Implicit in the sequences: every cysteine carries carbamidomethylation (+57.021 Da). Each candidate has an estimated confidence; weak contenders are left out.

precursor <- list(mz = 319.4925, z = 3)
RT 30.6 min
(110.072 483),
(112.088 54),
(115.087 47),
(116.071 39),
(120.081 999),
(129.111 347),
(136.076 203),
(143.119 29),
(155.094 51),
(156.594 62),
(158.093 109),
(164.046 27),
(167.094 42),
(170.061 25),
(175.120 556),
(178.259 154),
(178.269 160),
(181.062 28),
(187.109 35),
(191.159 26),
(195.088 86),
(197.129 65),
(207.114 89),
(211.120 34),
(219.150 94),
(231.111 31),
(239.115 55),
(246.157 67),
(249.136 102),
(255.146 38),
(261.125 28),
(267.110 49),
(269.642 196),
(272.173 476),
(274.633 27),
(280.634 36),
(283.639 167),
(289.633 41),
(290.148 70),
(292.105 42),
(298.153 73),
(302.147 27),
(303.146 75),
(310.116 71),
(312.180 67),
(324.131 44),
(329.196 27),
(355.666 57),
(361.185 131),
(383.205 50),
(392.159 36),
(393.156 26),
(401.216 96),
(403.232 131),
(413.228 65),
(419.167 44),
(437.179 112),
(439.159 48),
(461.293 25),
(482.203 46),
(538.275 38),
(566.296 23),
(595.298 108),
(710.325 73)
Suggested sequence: FVDGHEPR, near certain, 99%
Calculated mass: 955.4512 Da
Precursor error: +4.7 ppm
Matched intensity: 58%
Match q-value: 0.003
From protein: Probable phosphoketolase (RHE_CH03442, Q2K4N7)
Protein's organism: Rhizobium etli
Observed mass: 955.456 Da
Annotated peaks:
- y1, 175.120
- y2, 272.173
- y3, 401.216
- y4, 538.275
- y4^2, 269.642
- y5, 595.298
- y5^2, 298.153
- y6, 710.325
- y6^2, 355.666
- y1-NH3, 158.093
- y2-NH3, 255.146
- y3-H2O, 383.205
- y4-NH3^2, 261.125
- a2, 219.150
- int. GH-CO, 167.094
- int. GH, 195.088
- int. HE-CO, 239.115
- int. HE, 267.110
- int. DGH, 310.116
- int. GHE, 324.131
- int. DGHE, 439.159
- imm. H, 110.072
- imm. R-NH3, 112.088
- imm. F, 120.081

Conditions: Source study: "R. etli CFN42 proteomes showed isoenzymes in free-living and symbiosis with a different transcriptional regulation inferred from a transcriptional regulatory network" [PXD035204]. Species sampled: Rhizobium etli CFN 42. The enzyme used for digestion was trypsin. Instrument = LTQ; fragmentation = HCD.